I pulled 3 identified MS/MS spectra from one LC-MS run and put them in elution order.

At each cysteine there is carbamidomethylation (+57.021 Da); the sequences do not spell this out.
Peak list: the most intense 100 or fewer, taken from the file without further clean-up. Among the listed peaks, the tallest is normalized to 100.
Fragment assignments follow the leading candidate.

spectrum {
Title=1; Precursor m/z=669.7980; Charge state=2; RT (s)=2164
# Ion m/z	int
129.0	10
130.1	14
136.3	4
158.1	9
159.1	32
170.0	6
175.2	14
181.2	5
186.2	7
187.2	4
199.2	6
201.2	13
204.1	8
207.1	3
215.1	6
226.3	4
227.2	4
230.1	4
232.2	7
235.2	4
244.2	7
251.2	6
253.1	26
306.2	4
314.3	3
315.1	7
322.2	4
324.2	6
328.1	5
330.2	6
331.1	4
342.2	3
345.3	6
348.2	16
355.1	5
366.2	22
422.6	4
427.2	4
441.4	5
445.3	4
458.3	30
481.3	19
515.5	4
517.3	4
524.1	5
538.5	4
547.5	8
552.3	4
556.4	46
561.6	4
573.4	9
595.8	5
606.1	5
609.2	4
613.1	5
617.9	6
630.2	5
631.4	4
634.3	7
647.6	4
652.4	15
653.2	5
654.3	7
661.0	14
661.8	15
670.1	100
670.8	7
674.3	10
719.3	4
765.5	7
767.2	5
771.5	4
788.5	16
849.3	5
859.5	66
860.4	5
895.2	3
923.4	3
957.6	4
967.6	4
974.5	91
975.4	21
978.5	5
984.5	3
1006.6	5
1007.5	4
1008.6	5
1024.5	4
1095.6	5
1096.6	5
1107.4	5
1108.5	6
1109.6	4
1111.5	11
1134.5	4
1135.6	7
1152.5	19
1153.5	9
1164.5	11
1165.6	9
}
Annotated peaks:
204.1  y2
630.2  y6
1095.6  y10
1152.5  y11
244.2  b2
129.0  y1-18
130.1  y1-17
186.2  y2-18
315.1  y3-18
1134.5  y11-18
427.2  b4-18
788.5  b7-18
859.5  b8-18
1164.5  a11
661.0  parent-18^2
661.8  parent-17^2
1153.5  y11 iso1
Matches:
  WGSNELPAEEGK and a sodium ion in place of a proton (+21.982 Da), position not fixed by the fragments: probable
Source protein: Sarcoplasmic/endoplasmic reticulum calcium ATPase 2 (ATP2A2, P16615); Organism: Homo sapiens

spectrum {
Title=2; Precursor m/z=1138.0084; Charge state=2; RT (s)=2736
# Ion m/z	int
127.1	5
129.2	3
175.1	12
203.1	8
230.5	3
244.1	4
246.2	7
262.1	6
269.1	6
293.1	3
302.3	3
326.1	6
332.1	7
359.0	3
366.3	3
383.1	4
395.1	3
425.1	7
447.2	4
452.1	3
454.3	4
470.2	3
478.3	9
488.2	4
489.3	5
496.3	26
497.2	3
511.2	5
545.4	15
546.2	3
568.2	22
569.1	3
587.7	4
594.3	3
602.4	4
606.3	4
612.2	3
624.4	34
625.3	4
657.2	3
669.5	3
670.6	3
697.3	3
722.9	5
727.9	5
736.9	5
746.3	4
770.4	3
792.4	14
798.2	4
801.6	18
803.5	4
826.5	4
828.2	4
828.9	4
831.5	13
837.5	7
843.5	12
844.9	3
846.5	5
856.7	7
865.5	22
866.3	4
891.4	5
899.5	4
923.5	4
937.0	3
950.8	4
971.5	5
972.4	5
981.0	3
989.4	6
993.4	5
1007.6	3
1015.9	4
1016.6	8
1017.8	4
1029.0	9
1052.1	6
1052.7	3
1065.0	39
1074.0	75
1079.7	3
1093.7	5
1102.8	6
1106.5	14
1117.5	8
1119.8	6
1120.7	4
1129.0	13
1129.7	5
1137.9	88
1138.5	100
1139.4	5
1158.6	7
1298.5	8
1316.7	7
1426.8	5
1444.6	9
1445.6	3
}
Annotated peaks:
262.1  y2
489.3  y5
602.4  y6
826.5  y8
989.4  y9
1117.5  y10
1444.6  y13
722.9  y13^2
865.5  y15^2
203.1  b2
332.1  b3
546.2  b5
831.5  b7
1158.6  b10
837.5  b14^2
1065.0  b19^2
129.2  y1-18
244.1  y2-18
971.5  y9-18
856.7  y15-18^2
175.1  a2
792.4  y14-18^2 or y14-17^2
1129.0  parent-18^2
1445.6  y13 iso1
Matches:
  AMEVDERPTEQYSDIGGLDK, carrying a sodium ion in place of a proton (+21.982 Da) at an undetermined site: probable
Source protein: 26S proteasome regulatory subunit 6A (PSMC3, P17980); Organism: Homo sapiens

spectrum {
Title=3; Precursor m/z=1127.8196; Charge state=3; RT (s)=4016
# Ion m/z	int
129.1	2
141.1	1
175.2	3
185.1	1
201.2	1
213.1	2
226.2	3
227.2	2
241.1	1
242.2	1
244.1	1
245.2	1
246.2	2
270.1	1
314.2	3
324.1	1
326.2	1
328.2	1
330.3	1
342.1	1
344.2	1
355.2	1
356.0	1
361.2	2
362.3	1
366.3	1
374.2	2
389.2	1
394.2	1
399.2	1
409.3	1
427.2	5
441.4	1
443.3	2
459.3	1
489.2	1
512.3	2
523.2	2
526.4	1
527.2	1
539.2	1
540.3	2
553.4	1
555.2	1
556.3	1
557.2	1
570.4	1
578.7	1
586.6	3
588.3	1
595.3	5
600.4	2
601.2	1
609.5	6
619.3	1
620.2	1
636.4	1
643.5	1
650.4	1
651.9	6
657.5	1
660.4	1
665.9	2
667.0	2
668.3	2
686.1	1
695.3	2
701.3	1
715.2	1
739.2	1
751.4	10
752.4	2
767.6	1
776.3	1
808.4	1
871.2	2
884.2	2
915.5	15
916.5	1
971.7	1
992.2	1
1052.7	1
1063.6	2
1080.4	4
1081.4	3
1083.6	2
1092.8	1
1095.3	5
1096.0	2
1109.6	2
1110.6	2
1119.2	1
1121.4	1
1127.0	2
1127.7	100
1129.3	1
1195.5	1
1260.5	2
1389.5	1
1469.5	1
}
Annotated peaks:
246.2  y2
361.2  y3
619.3  y5
992.2  y8
1121.4  y9
459.3  b5
695.3  b7
808.4  b8
609.5  b12^2
751.4  b15^2
1195.5  b23^2
129.1  y1-18
540.3  b6-18
1063.6  b11-18
Matches:
  CGSGPVHISGQ[Deamidated]HLVAVEEDAESEDEEEEDVK: probable
Calculated monoisotopic mass: 3380.4474 Da; Backbone bonds with an ion: 10 of 30; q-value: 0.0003; Source protein: Nucleophosmin (NPM1, P06748); Organism: Homo sapiens

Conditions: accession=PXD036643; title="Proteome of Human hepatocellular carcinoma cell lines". Taxon: Homo sapiens. Proteomic profiling of nine commonly used hepatocellular carcinoma cell lines, with each cell line's digest fractionated by high-pH reversed-phase chromatography into six fractions and analysed by data-dependent LC-MS/MS. The aim is a proteome overview of the cell lines and a spectral library for DIA quantification. The runs here are the six fractions of one replicate of the HCCLM3 cell line. Conditions of this sample: run type: fraction series; strain: HCCLM3; material: cultured cells; health: hepatocellular carcinoma; medium: DMEM with 10% fetal bovine serum; extract: whole-cell lysate tryptic peptides, high-pH reversed-phase fractionated; fraction: 1. Enzyme: trypsin. Note that the data were acquired on Q Exactive HF with HCD fragmentation. Low-resolution MS/MS; allow 0.5 m/z on fragment masses.